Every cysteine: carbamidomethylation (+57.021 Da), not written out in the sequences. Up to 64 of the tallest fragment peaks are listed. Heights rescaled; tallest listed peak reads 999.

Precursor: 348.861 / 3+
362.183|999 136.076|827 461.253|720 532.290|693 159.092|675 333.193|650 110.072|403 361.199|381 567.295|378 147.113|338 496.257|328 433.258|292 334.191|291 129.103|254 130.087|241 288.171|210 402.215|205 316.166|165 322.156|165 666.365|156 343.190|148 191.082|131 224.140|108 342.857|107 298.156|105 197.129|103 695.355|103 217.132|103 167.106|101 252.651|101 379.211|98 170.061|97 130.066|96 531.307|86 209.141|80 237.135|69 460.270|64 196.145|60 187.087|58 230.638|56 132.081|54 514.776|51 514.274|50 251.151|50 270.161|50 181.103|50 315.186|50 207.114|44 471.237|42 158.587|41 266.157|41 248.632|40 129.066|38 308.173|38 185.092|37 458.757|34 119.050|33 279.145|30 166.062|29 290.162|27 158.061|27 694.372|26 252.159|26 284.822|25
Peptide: QIHVAYWK
Certainty: high
Explained intensity: 76%; Backbone bonds with an ion: 7 of 7; Species: Homo sapiens
Peak identities:
imm. H 110.072
y1-18 129.103
y1-17 130.087
imm. Y 136.076
y1 147.113
y2-17^2 158.587
imm. W 159.092
b3-18^2 181.103
int HV-28 209.141
b2-18 224.140
b4-18^2 230.638
int HV 237.135
y3^2 248.632
int IH 251.151
b5-18^2 266.157
int HVA 308.173
y2-17 316.166
y2 333.193
precursor-18^3 342.857
b3-18 361.199
b3-17 362.183
b3 379.211
y6^2 402.215
y7^2 458.757
b4-18 460.270
b4-17 461.253
int HVAY 471.237
y3 496.257
b5-18 531.307
b5-17 532.290
y4 567.295
y5 666.365
b6-18 694.372
b6-17 695.355

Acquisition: Material from Homo sapiens was analysed. The proteins had been digested by trypsin. Ions fragmented via HCD.